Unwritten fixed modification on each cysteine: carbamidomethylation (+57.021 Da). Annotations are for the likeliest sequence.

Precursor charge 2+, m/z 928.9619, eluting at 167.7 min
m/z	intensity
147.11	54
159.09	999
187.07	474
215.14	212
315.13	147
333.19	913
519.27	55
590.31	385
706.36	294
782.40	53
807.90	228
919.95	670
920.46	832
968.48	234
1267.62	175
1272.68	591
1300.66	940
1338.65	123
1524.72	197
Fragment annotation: {"y1": 147.11, "immonium W": 159.09, "internal GE": 187.07, "a2": 215.14, "internal GEQ": 315.13, "y2": 333.19, "y3": 519.27, "y4": 590.31, "y12-NH3²⁺": 706.36, "y14²⁺": 807.90, "parent-H2O²⁺": 919.95, "parent-H2O²⁺ iso1": 920.46, "b12": 1267.62, "y11": 1300.66, "b13": 1338.65, "b14": 1524.72}
Interpretation: EIGEQPDKAALDAWWK
Certainty: good, 90%
Formula: C85H125N21O26
Monoisotopic mass: 1855.9105 Da
Precursor error: -0.7 ppm
Share of listed intensity explained: 88%
Backbone bonds with an ion: 6 of 15
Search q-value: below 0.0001
From protein: Acetolactate synthase (ilvI, Q88DY8)
Residues: 337-352
Taxon: Pseudomonas putida
Precursor neutral mass: 1855.909 Da

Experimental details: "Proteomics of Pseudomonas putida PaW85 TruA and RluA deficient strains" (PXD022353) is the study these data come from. Organism(s): Pseudomonas putida KT2440. Conditions of this sample: strain: PaW85 (KT2440 isogenic); material: whole cells; genotype: rluA deletion; medium: M9 glucose + casamino acids; time: mid-log phase. Cleavage enzyme: trypsin. What were the spectra measured on? LTQ Orbitrap XL.